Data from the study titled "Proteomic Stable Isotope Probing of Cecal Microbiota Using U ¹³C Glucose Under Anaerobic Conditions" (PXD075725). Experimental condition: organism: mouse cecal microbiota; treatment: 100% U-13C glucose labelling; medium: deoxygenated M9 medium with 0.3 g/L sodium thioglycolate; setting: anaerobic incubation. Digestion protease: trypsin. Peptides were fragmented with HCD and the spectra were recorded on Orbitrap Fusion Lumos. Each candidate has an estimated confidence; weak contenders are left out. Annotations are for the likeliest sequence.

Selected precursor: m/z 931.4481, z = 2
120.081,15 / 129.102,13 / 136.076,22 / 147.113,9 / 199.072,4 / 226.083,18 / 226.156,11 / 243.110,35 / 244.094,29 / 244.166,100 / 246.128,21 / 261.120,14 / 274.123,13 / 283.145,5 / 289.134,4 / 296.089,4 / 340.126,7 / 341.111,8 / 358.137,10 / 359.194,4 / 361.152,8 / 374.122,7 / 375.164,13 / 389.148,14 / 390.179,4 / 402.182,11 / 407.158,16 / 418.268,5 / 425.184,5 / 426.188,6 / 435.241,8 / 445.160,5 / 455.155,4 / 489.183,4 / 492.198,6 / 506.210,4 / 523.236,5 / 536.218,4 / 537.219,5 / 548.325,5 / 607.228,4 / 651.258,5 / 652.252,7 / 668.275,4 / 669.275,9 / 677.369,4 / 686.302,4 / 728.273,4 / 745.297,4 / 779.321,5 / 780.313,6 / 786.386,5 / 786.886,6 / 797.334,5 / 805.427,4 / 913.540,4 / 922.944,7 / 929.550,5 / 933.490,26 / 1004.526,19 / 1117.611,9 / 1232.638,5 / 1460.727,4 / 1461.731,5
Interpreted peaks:
- y1-H2O, 129.102
- y1, 147.113
- a2, 246.128
- b2, 274.123
- b3, 402.182
- y3, 435.241
- y4, 548.325
- y5, 677.369
- b6-NH3, 728.273
- b6, 745.297
- y14-NH3^2, 786.386
- y14-NH3^2 isotope, 786.886
- y6, 805.427
- p-NH3^2, 922.944
- y8, 933.490
- y9, 1004.526
- y10, 1117.611
- y11, 1232.638
- y13, 1460.727
- y13 isotope, 1461.731
Proposed sequence: C(cam)LQNNDIAGAQELC(cam)KK, secure
Cleavages seen: 11 of 15
Neutral mass: 1860.882 Da
Residues whose order the peaks leave open: C1-L2, G9-A10, C14-K15